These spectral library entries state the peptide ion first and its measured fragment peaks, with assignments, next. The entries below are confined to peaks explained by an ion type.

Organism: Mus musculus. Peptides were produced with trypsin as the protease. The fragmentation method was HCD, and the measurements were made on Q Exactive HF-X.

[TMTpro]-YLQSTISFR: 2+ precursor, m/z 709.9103
> m=112.089 h=20 = Imm-R-NH3
> m=120.082 h=100 = Imm-F
> m=136.077 h=50 = Imm-Y
> m=158.094 h=28 = y1-NH3
> m=175.121 h=99 = y1
> m=305.164 h=20 = y2-NH3
> m=305.218 h=84 = tag ion
> m=322.191 h=17 = y2
> m=392.197 h=23 = y3-NH3
> m=409.225 h=19 = y3
> m=440.288 h=38 = a1
> m=468.283 h=79 = b1
> m=581.369 h=42 = b2
> m=796.458 h=19 = b4
> m=838.455 h=23 = y7
> m=879.498 h=18 = b5-H2O
> m=897.509 h=19 = b5
> m=951.535 h=39 = y8
How sure: 0.99

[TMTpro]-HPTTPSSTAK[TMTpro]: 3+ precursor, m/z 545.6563
> m=110.073 h=62 = Imm-H
> m=305.217 h=36 = tag ion
> m=311.689 h=33 = b3-H2O²⁺
> m=414.281 h=19 = a1
> m=442.278 h=100 = b1
> m=451.324 h=43 = y1
> m=522.362 h=28 = y2
> m=623.410 h=17 = y3
> m=797.475 h=19 = y5
> m=894.529 h=18 = y6
How sure: 0.99

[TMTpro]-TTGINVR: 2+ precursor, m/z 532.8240
> m=158.093 h=17 = y1-NH3
> m=175.119 h=100 = y1
> m=274.188 h=12 = y2
> m=305.215 h=19 = tag ion
> m=371.205 h=19 = y3-NH3
> m=564.332 h=33 = b3
> m=659.384 h=10 = y6
> m=677.418 h=20 = b4
> m=791.458 h=21 = b5
How sure: 0.99

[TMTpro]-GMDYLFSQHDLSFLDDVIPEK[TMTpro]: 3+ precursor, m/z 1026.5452
> m=110.073 h=34 = Imm-H
> m=120.082 h=17 = Imm-F
> m=136.077 h=7 = Imm-Y
> m=183.151 h=6 = internal-IP-CO
> m=211.147 h=6 = internal-IP
> m=253.096 h=8 = internal-HD
> m=305.218 h=7 = tag ion
> m=451.325 h=22 = y1
> m=580.369 h=4 = y2
> m=608.308 h=12 = b3
> m=677.422 h=100 = y3
> m=692.344 h=7 = b9²⁺
> m=749.858 h=38 = b10²⁺
> m=771.372 h=15 = b4
> m=790.507 h=14 = y4
> m=806.405 h=12 = b11²⁺
> m=840.914 h=15 = b12-H2O²⁺
> m=849.917 h=12 = b12²⁺
> m=884.460 h=26 = b5
> m=914.444 h=8 = b13-H2O²⁺
> m=1031.530 h=13 = b6
> m=1037.507 h=5 = b15²⁺
> m=1095.023 h=15 = b16²⁺
> m=1118.555 h=6 = b7
> m=1228.609 h=5 = b8-H2O
> m=1246.624 h=11 = b8
How sure: 0.99